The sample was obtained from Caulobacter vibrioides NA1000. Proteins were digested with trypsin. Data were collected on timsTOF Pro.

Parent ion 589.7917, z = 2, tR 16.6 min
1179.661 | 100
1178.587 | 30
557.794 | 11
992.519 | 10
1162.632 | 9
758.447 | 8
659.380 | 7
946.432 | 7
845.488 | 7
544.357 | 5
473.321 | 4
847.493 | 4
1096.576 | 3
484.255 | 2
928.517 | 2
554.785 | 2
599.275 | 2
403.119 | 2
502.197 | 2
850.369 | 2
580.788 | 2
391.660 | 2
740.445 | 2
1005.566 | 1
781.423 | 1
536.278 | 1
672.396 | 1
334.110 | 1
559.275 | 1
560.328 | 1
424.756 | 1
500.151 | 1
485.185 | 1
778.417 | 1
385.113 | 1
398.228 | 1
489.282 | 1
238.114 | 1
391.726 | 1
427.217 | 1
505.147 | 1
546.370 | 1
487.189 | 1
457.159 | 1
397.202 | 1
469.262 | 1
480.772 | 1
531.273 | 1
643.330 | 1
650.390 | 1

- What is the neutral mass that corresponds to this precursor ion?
  1177.569 Da, i.e. (m/z − 1.00728) × 2.

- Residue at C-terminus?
  Lysine, i.e. K.

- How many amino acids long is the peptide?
  11 residues in total.

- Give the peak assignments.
  473.321 = y(4), 544.357 = y(5) +A, 659.380 = y(6) +D, 758.447 = y(7) +V, 845.488 = y(8) +S, 992.519 = y(9) +M[Oxidation], 334.110 = b(3) +ADM[Oxidation], 740.445 = y(7)-H2O, 928.517 = y(9)-CH4SO, 502.197 = b(5)-H2O, 557.794 = precursor-CH4SO++, 580.788 = precursor-H2O++, 1178.587 = precursor

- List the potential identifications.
  ADM[Oxidation]SVDAGLRK
Confidence: 0.90
Other candidates: none in contention

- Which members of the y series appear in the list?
  y4, y5, y6, y7, y8 and y9.

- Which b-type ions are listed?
  b3.

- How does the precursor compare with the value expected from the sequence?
  Taking 589.7953 as the calculated m/z, the error equals -6.2 ppm.

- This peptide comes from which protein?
  Uncharacterized protein CC_3663 (CC_3663, Q9A2A3), residues 17 to 27.